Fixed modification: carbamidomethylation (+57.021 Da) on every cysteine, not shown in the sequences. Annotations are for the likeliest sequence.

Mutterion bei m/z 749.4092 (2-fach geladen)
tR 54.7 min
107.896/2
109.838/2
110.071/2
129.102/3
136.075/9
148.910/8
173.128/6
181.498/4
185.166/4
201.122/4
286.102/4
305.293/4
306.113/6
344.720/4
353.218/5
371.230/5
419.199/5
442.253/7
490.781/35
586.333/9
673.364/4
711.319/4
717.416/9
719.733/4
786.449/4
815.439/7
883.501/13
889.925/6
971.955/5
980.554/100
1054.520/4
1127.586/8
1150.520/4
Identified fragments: y5 586.333, y6 +S 673.364, y7 +L 786.449, y8 +P 883.501, y8(2+) 442.253, y9 +P 980.554, y9(2+) 490.781, y10 +M(+15.99) 1127.586, b4 371.230, b4-18 353.218, a2 185.166, int. LS-28 173.128, int. LS 201.122, int. SAM(+15.99) 306.113, int. LSAM(+15.99) 419.199
Leading candidate: VLSAM(+15.99)PPLSPQVSR 0.90
Modifications: oxidation on M5
Bond coverage: 6 of 13
Protein match: Transmembrane protein (TGME49_311210, S8EUS1)
Neutral mass: 1496.804 Da
Order not shown by the fragments: V1-A4, P10-R14

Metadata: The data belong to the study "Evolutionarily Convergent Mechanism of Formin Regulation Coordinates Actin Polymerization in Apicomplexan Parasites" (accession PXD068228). The analysed material came from Toxoplasma gondii ME49. Protease for the digest: trypsin. Instrument of acquisition: Orbitrap Eclipse.